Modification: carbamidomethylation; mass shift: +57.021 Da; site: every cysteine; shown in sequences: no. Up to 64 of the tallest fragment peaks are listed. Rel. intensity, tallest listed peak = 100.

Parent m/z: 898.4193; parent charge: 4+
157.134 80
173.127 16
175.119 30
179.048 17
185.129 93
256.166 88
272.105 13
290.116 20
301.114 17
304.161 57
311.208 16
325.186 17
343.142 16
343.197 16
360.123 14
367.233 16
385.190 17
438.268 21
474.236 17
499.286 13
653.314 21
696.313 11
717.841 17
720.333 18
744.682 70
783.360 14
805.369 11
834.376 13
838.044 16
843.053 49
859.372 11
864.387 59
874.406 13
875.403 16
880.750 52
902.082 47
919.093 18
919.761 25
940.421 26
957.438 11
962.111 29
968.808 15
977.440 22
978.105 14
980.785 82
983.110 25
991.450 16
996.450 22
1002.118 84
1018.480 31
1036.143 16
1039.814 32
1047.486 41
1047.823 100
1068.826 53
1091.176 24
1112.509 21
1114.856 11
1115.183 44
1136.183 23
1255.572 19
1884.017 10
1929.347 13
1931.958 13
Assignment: AIAMSLGQDIPM[+15.9949]DQRAESPEEVACRKEEEER (leaning) or AIAM[+15.9949]SLGQDIPMDQRAESPEEVACRKEEEER (doubtful)
Positional isomers that this scan does not fully resolve.
Organism: Homo sapiens
Annotated peaks for the first candidate:
ion	m/z
y1 +R	175.119
y2 +E	304.161
y10^2+	653.314
y11^2+ +E	717.841
y14^2+ +SPE	874.406
y18^3+	744.682
y21^3+ +PM[+15.9949]D	864.387
y22^3+ +I	902.082
y23^3+ +D	940.421
y24^3+ +Q	983.110
y25^3+ +G	1002.118
y26^3+ +L	1039.814
y27^3+ +S	1068.826
y28^3+ +M	1112.509
y29^3+ +A	1136.183
b2 +AI	185.129
b3 +A	256.166
b5 +MS	474.236
b18-NH3^2+	957.438
a2	157.134
int(AMS-H2O)	272.105
int(AMS)	290.116
int(GQD)	301.114
int(PM[+15.9949]D)	360.123

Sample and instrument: Species sampled: Homo sapiens. Sample details: clinical group: histologically normal; time: fetal; material: ovary; extract: basic reversed-phase peptide fractionation; method: basic reversed-phase fractionation, LTQ Orbitrap Elite; fraction: 07. Protease used: trypsin. Note that fragmentation was by HCD.